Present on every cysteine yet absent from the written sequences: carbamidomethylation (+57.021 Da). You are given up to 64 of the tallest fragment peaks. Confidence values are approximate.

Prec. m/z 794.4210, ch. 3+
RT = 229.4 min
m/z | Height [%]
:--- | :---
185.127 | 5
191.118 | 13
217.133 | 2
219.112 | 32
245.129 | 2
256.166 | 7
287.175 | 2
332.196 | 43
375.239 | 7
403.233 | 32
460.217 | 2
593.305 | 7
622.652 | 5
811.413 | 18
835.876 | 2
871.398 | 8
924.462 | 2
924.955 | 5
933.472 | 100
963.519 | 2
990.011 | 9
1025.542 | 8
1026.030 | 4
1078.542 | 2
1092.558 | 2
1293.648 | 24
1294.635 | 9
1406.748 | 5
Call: AFIALPFSQLSQDELKAEFAR [very strong, 99%]
Modified residues: none
Theoretical neutral mass: 2380.2427 Da
Precursor mass error: -0.6 ppm
Bonds covered: 10 of 20
Protein's organism: Pseudomonas putida
Neutral mass: 2380.241 Da
Residues whose order the peaks leave open: A1-F2, P6-F7, S8-Q9, S11-Q12, E14-K16, A17-R21
Interpreted peaks: y16(2+) (933.472) | b3 (332.196) | b4 (403.233) | b2 (219.112) | y11 (1293.648) | y14(2+) (811.413) | a2 (191.118) | y17(2+) (990.011) | y18(2+) (1025.542) | a4 (375.239) | y5 (593.305) | y16-NH3(2+) (924.955) | IA internal (185.127) | y12 (1406.748) | PF-CO internal (217.133) | PFSQ internal (460.217) | y9 (1078.542) | y16-H2O(2+) (924.462) | PF internal (245.129) | y8 (963.519)

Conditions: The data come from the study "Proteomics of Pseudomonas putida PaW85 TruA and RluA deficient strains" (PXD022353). The sample was prepared from Pseudomonas putida KT2440. Sample details: strain: PaW85 (KT2440 isogenic); material: whole cells; genotype: truA deletion; medium: M9 glucose + casamino acids; time: mid-log phase. Digestion enzyme: trypsin. Spectra from LTQ Orbitrap XL.